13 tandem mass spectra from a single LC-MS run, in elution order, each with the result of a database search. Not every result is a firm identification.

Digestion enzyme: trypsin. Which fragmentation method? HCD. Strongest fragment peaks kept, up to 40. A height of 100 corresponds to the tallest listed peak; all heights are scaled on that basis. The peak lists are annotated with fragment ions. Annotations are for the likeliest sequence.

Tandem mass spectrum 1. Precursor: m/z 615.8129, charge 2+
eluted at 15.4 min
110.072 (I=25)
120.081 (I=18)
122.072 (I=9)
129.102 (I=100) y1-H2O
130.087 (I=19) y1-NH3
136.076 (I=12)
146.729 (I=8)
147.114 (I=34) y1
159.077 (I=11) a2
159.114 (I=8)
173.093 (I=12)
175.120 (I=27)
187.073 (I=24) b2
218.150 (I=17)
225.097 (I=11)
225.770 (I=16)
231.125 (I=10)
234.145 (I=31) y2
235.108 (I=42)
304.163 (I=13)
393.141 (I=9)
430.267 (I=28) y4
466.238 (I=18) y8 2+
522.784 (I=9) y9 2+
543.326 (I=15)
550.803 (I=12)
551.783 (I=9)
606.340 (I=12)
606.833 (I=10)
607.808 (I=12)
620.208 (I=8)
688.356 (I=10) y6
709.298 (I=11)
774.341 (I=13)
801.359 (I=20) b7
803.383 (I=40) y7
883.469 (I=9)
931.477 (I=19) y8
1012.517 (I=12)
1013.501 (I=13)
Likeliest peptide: GELKDEEPVSK
Match probability: 99%
Molecular formula: C52H87N13O21
Calculated monoisotopic mass: 1229.6139 Da
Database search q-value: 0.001
Stretches of unproven order: G1-E2, P8-V9

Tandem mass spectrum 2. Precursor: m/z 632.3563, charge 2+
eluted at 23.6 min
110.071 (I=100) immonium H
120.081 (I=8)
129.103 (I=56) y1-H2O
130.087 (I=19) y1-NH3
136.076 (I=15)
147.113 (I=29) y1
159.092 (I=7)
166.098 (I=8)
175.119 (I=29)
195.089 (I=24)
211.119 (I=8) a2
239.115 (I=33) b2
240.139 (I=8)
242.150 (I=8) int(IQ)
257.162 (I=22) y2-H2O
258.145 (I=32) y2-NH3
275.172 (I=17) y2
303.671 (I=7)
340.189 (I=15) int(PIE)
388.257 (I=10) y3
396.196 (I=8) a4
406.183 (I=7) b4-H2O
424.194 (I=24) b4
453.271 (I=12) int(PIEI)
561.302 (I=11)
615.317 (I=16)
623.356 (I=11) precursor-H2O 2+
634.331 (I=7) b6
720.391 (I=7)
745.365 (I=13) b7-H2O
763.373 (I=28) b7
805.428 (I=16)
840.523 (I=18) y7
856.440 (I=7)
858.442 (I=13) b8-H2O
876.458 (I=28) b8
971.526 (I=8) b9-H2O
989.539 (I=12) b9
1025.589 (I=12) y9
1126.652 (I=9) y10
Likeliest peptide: HTGQPIEIIQK
Match probability: 99%
Molecular formula: C56H94N16O17
Calculated monoisotopic mass: 1262.6983 Da
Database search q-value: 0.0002
Stretches of unproven order: G3-Q4, P5-I6

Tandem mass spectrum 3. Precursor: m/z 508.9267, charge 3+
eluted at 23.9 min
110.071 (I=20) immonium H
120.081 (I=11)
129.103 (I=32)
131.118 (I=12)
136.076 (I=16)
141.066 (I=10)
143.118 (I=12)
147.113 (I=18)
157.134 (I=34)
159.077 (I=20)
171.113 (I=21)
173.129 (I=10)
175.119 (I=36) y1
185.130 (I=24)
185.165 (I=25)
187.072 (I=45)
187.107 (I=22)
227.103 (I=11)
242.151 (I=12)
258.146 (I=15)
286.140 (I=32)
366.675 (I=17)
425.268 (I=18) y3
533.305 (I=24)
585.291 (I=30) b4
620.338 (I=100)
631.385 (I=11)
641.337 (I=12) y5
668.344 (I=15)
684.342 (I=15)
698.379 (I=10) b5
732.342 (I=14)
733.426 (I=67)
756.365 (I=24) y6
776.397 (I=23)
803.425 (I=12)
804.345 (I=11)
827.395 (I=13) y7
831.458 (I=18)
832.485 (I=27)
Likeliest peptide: RQWNLADSEHLR
Match probability: 99%
Molecular formula: C65H101N23O20
Calculated monoisotopic mass: 1523.7593 Da
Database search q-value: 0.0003
Stretches of unproven order: R1-N4, S8-E9, H10-L11
Probably co-isolated: GEVLSATVSR (2+), giving 187.072 = b2, 286.140 = b3, 533.305 = y5, 620.338 = y6, 733.426 = y7, 832.485 = y8

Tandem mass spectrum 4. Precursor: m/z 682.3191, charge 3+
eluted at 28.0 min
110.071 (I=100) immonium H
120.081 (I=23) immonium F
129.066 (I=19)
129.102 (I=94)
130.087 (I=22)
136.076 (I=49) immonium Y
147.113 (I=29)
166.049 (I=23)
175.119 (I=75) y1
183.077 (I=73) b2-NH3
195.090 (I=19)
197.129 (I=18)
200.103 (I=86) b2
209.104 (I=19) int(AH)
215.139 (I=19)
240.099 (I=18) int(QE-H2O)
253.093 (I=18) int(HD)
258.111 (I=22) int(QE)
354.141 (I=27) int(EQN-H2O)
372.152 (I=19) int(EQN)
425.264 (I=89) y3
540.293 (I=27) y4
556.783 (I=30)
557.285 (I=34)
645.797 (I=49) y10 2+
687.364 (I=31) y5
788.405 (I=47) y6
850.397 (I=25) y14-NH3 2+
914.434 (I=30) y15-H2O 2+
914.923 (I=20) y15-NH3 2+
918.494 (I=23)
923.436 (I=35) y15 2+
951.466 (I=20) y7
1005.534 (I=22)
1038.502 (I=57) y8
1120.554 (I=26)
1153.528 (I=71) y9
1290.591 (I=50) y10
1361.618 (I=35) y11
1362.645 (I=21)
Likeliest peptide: AQEQNLAHDSYTFDHLR
Match probability: 99%
Molecular formula: C88H129N27O30
Calculated monoisotopic mass: 2043.9399 Da
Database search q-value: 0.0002
Stretches of unproven order: A1-Q2, E3-L6, H15-L16

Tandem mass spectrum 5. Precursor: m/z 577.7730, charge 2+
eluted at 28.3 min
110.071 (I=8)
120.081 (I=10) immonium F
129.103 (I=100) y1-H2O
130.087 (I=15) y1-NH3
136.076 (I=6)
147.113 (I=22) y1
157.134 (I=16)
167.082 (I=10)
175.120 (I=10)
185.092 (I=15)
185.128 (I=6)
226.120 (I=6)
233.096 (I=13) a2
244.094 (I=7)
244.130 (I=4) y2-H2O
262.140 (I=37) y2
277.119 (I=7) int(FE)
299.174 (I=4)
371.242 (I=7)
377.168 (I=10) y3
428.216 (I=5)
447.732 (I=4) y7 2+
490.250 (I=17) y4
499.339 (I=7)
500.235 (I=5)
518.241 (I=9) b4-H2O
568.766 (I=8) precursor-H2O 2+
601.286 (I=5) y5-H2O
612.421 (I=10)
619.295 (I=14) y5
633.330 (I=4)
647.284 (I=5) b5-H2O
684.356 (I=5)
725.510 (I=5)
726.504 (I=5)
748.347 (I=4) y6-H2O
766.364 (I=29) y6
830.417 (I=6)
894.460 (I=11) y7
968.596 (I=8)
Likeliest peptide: EMKFELDDK
Match probability: 99%
Molecular formula: C50H79N11O18S
Calculated monoisotopic mass: 1153.5325 Da
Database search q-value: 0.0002
Stretches of unproven order: E1-M2
Probably co-isolated: AINEILKPVR (2+), giving 175.120 = y1, 185.128 = b2, 299.174 = b3, 371.242 = y3, 428.216 = b4, 499.339 = y4, 612.421 = y5, 968.596 = y8

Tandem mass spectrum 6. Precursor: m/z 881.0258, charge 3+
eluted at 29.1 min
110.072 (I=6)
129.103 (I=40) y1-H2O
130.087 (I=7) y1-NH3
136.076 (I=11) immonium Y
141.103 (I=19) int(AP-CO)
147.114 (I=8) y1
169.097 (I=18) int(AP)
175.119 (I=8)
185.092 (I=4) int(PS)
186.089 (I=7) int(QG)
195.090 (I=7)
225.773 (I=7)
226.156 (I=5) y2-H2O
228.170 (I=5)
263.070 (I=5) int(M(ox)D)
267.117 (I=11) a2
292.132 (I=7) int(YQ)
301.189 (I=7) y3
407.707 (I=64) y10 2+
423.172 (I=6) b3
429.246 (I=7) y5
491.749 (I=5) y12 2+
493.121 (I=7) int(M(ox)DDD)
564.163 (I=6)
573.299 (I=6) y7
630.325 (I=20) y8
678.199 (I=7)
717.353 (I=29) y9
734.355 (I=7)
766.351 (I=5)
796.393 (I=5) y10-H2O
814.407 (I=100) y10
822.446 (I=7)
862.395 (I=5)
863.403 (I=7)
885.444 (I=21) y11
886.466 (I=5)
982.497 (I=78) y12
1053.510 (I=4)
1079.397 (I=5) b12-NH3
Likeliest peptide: MYQGAGGDMGGAM(ox)DDDAPAPSGGSGAGPK
Match probability: 50%
Runners-up: MYQGAGGDM(ox)GGAMDDDAPAPSGGSGAGPK (35%)
The doubt is over which residue is modified.

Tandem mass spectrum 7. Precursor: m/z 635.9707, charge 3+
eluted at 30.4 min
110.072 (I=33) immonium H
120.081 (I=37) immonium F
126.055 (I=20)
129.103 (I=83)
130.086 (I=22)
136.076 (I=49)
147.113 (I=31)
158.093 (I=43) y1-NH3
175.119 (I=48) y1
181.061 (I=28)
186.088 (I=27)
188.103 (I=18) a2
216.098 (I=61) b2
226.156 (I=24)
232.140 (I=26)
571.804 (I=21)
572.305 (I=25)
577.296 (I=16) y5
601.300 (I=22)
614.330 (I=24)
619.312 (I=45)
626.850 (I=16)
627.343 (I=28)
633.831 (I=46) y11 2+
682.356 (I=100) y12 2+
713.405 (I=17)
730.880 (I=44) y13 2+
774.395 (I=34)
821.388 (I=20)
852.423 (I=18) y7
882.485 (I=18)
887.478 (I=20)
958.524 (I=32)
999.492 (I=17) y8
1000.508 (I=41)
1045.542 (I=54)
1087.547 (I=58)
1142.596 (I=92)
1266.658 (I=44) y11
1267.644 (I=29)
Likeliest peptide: SQDDPPPGLFFQHAGHR
Match probability: 99%
Molecular formula: C85H120N26O25
Calculated monoisotopic mass: 1904.8918 Da
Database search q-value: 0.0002
Stretches of unproven order: S1-Q2, P7-L9, F11-Q12, H13-H16

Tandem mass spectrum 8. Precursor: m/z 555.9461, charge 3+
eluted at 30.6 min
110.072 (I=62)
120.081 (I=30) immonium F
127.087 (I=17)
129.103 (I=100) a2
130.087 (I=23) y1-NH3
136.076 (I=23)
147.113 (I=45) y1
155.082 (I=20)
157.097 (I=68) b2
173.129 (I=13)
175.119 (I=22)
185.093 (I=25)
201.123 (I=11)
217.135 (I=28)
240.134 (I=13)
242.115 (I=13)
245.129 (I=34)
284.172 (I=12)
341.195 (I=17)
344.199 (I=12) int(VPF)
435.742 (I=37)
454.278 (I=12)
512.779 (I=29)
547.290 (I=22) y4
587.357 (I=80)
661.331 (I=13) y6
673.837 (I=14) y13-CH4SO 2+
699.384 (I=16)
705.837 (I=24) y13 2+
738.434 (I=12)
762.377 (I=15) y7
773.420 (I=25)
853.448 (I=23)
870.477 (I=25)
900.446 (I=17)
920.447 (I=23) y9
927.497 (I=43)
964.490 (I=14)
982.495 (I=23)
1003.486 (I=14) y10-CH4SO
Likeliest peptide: VGVPFVM(ox)GTTGGDREK
Match probability: 90%
Molecular formula: C71H116N20O24S
Calculated monoisotopic mass: 1664.8192 Da
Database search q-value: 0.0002
Stretches of unproven order: V1-G2, P4-M7, G8-T9, D13-E15

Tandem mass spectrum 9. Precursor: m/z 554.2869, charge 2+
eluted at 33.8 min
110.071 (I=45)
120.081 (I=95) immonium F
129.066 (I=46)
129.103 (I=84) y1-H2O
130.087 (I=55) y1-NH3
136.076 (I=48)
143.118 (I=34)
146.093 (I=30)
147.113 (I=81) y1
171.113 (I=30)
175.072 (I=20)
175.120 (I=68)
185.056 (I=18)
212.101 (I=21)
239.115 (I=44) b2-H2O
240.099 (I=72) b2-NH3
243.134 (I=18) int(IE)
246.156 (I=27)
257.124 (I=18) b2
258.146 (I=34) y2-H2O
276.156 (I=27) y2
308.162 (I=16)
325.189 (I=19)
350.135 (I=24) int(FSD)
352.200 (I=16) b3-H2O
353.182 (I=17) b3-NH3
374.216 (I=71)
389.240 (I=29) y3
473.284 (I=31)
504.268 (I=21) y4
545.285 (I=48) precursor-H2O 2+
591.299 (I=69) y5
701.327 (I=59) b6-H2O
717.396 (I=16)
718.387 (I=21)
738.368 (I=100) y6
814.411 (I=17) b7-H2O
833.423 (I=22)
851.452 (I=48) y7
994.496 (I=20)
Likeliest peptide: QQIFSDIEK
Match probability: 99%
Molecular formula: C49H78N12O17
Calculated monoisotopic mass: 1106.5608 Da
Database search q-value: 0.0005
Stretches of unproven order: none

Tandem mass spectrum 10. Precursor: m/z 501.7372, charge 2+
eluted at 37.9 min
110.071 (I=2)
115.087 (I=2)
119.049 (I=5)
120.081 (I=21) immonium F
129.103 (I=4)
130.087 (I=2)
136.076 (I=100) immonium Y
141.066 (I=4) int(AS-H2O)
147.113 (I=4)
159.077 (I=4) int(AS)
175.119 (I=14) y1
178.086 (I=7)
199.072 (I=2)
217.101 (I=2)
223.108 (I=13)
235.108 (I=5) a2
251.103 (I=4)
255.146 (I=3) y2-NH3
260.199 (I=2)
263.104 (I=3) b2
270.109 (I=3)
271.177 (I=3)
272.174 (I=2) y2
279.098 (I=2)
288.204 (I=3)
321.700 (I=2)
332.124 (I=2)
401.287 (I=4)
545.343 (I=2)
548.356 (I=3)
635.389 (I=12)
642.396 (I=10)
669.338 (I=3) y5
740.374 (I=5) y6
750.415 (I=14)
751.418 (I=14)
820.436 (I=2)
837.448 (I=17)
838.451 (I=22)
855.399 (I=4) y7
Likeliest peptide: FDASFYPR
Match probability: 99%
Molecular formula: C48H63N11O13
Calculated monoisotopic mass: 1001.4607 Da
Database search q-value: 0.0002
Stretches of unproven order: S4-Y6

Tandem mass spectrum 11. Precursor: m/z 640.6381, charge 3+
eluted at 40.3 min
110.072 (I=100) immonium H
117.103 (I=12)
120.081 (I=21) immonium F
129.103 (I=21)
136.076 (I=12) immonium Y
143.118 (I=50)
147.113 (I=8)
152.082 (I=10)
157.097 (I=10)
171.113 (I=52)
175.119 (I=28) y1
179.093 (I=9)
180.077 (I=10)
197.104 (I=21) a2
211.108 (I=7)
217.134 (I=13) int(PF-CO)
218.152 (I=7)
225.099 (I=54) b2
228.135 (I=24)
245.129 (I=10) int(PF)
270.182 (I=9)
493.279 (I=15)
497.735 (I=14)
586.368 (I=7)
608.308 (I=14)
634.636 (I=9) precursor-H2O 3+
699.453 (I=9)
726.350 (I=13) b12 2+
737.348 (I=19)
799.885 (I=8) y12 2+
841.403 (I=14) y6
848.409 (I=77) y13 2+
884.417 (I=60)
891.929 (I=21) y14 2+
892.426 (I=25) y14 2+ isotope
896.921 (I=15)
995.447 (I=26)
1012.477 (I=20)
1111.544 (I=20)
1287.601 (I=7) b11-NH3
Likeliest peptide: HSPFFSGYRPQFYMR
Match probability: 90%
Molecular formula: C91H122N24O21S
Calculated monoisotopic mass: 1918.8937 Da
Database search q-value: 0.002
Stretches of unproven order: F4-R9, P10-F12, Y13-M14
Probably co-isolated: AVVQFEDFQAK (2+), giving 147.113 = y1, 171.113 = b2, 218.152 = y2, 270.182 = b3, 493.279 = y4, 608.308 = y5, 737.348 = y6, 884.417 = y7, 1012.477 = y8, 1111.544 = y9

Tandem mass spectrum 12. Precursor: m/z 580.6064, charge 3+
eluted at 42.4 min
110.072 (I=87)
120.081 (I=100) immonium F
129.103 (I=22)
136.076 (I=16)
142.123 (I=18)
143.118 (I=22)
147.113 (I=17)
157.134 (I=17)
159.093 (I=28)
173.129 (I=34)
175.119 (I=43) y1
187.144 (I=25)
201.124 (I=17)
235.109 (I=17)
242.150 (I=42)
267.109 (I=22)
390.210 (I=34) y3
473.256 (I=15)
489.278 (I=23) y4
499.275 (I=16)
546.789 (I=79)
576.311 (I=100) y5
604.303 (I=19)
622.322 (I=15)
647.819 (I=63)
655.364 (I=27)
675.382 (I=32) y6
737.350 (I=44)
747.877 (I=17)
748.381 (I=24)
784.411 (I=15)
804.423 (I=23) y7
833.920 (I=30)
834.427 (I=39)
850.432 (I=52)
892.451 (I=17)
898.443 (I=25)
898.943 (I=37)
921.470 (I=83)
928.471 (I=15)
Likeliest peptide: GTGLSEDFEEVSVQSR
Match probability: 90%
Molecular formula: C72H114N20O30
Calculated monoisotopic mass: 1738.8010 Da
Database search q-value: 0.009
Stretches of unproven order: G1-E9, Q14-S15

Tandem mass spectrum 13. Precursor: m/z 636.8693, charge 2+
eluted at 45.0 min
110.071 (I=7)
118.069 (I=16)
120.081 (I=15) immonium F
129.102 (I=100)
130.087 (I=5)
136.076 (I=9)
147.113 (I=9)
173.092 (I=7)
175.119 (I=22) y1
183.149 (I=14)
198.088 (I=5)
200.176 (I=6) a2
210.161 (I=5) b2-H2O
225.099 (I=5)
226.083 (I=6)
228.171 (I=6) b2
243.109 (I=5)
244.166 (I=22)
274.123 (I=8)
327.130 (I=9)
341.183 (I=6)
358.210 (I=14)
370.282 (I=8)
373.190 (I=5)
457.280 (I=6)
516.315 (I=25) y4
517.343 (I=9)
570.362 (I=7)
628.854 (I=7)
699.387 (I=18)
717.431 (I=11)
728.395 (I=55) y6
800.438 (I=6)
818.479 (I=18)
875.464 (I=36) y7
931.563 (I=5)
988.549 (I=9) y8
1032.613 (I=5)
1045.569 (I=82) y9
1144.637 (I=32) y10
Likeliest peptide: KVGLFPDVLER
Match probability: 99%
Molecular formula: C59H97N15O16
Calculated monoisotopic mass: 1271.7238 Da
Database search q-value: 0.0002
Stretches of unproven order: P6-D7, V8-E10